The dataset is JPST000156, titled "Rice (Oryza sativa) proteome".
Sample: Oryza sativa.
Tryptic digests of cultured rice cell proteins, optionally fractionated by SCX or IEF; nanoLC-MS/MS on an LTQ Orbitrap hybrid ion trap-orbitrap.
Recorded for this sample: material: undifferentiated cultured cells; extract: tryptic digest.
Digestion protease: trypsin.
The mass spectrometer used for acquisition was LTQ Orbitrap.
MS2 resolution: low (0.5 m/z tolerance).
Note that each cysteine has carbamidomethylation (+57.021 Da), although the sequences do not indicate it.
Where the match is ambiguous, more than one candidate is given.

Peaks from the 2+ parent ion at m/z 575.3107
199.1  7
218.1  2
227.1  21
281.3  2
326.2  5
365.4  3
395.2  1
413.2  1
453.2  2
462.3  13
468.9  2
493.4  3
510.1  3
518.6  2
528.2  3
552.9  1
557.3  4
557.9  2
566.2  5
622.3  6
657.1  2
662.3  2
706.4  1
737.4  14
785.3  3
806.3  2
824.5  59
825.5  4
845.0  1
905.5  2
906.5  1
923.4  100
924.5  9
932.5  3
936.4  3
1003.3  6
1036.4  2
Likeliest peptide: LLVSDEQFAK
Certainty: 99%
Also possible: none in contention
Chemical formula: C52H84N12O17 | Mass error: -0.8 ppm | Intensity explained: 85% | Bonds covered: 7 of 9 | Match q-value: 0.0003
Fragment annotation:
923.4: y_8
824.5: y_7
227.1: b_2
737.4: y_6
462.3: y_8^2+
924.5: y_8 isotope
199.1: a_2
622.3: y_5
326.2: b_3
825.5: y_7 isotope
365.4: y_3
785.3: b_7
932.5: b_8
528.2: b_5
493.4: y_4
905.5: y_8-H2O
218.1: y_2